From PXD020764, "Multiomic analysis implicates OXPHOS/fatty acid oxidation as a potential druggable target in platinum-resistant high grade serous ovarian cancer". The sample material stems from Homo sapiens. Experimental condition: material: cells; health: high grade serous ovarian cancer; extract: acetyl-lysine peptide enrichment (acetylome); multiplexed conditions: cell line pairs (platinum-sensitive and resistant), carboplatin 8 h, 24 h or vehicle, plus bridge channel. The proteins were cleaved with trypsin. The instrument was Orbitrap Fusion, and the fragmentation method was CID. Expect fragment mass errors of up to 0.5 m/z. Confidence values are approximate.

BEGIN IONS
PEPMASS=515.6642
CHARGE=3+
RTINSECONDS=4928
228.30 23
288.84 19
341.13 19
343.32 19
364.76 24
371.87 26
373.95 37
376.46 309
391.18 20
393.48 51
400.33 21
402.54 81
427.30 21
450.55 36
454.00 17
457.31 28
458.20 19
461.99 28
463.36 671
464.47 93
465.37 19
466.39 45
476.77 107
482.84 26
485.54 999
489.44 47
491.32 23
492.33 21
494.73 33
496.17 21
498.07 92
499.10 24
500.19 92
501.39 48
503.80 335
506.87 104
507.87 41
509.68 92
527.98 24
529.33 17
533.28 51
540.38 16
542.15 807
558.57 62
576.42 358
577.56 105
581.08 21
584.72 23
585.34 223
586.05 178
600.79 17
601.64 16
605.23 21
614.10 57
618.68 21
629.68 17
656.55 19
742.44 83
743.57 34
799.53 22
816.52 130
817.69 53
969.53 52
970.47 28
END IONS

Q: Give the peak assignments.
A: 376.46 y1+; 463.36 y2+; 576.42 y3+; 402.54 y5++; 466.39 y6++; 742.44 b5+; 371.87 b5++; 799.53 b6+; 400.33 b6++; 969.53 b7+; 485.54 b7++; 542.15 b8++; 585.34 b9++; 476.77 b7-NH3++ or b7-H2O++; 509.68 prec-H2O+++; 464.47 y2+ isotope; 577.56 y3+ isotope; 743.57 b5+ isotope; 970.47 b7+ isotope

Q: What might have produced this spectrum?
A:
  [TMT6plex]-ISALQGK[Acetyl]LSK[TMT6plex]: 99%

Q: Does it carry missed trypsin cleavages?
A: None.

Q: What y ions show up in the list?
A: y1, y2, y3, y5 and y6.

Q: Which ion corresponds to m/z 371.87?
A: It is b5++ at m/z 371.87: the first 5 residues (ISALQ), charge 2+.

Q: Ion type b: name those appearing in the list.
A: b5, b6, b7, b8 and b9.